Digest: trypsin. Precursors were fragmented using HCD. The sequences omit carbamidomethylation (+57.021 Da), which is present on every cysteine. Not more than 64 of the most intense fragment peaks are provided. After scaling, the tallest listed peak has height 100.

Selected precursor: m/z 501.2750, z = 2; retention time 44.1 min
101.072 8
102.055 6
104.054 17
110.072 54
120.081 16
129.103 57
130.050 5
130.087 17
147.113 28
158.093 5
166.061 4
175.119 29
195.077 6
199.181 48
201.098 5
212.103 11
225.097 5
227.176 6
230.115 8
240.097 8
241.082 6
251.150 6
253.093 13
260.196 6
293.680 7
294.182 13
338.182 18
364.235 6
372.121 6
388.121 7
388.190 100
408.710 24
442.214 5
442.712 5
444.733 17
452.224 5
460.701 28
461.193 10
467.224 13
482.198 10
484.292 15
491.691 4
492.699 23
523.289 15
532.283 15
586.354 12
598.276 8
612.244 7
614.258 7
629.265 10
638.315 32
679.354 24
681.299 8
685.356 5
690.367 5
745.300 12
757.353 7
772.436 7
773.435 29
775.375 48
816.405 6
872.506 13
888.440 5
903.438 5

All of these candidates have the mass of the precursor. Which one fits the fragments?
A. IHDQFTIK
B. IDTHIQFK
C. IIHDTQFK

Choice C (IIHDTQFK).

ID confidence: 99%
Ions assigned: 388.190 [y6^2+], 129.103 [y1-H2O], 110.072 [H immonium], 775.375 [y6], 199.181 [a2], 638.315 [y5], 147.113 [y1], 444.733 [y7^2+], 130.087 [y1-NH3], 120.081 [F immonium], 523.289 [y4], 467.224 [int IHDT], 294.182 [y2], 253.093 [int HD], 212.103 [int TQ-H2O], 482.198 [int HDTQ], 230.115 [int TQ], 101.072 [Q immonium], 364.235 [b3], 251.150 [int IH], 227.176 [b2], 225.097 [int HD-CO]